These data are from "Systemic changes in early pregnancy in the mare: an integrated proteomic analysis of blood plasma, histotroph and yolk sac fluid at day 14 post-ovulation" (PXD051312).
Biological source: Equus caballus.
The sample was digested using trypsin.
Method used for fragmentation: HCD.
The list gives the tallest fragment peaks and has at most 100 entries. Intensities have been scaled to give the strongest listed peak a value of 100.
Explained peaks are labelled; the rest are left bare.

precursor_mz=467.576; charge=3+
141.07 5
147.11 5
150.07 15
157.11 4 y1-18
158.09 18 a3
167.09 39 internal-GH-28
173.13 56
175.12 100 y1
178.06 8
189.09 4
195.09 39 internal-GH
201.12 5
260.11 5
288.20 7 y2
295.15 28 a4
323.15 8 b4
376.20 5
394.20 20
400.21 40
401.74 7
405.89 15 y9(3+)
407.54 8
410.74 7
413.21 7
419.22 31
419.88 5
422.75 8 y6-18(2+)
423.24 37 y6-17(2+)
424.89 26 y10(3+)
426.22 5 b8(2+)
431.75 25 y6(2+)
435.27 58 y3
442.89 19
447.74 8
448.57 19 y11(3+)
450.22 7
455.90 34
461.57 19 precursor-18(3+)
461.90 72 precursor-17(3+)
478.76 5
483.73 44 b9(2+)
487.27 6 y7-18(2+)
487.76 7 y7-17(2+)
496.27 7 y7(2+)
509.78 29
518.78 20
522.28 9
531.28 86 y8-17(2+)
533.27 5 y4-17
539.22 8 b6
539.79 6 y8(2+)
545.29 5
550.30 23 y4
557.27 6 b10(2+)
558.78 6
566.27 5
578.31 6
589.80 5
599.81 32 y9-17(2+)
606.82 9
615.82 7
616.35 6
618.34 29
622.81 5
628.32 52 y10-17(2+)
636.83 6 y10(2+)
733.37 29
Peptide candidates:
  GAGHSERRDFLR (confidence 99%)
Theoretical neutral mass: 1399.7069 Da
Cleavages seen: 10 of 11
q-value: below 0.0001
From protein: Complement factor I (CFI, A0A9L0RE17)
Residues: 369-380
Taxon: Equus caballus
Precursor neutral mass: 1399.706 Da
Order not shown by the fragments: none